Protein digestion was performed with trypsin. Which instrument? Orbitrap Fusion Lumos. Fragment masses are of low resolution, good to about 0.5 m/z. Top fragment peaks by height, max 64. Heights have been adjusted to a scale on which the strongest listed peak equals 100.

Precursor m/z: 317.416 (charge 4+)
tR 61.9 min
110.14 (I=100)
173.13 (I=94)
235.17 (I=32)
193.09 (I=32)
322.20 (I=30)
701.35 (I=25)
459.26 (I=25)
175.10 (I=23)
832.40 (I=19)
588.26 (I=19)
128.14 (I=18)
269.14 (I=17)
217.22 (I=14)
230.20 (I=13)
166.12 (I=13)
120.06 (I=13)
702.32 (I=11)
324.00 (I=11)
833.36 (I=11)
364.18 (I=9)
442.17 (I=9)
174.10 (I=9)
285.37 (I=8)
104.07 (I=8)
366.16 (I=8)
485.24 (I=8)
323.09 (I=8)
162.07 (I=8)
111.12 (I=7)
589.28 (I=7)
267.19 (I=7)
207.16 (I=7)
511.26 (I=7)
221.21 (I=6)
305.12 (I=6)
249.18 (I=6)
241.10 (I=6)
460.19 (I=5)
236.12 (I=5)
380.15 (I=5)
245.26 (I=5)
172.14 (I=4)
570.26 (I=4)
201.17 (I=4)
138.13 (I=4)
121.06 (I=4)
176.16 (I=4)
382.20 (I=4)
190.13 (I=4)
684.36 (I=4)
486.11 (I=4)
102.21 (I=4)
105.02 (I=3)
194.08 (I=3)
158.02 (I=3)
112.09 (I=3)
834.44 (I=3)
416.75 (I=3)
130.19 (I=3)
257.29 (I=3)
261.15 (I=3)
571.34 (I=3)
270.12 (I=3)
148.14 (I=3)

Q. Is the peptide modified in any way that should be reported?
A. Negative.

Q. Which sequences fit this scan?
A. SIPHMLEHFR
Assignment confidence: confident

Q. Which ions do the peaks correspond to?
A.
175.10,y_1 +R
322.20,y_2 +F
459.26,y_3 +H
230.20,y_3²⁺
588.26,y_4 +E
701.35,y_5 +L
832.40,y_6 +M
416.75,y_6²⁺
485.24,y_7²⁺ +H
324.00,y_7³⁺
201.17,b_2 +SI
305.12,y_2-NH3
442.17,y_3-NH3
570.26,y_4-H2O
684.36,y_5-NH3
173.13,a_2
104.07,imm(M)
110.14,imm(H)
120.06,imm(F)
460.19,y_3 13C
589.28,y_4 13C
702.32,y_5 13C
833.36,y_6 13C

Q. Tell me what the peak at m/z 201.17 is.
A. Assignment for m/z 201.17: b_2, i.e. the first 2 residues (SI), charge 1+.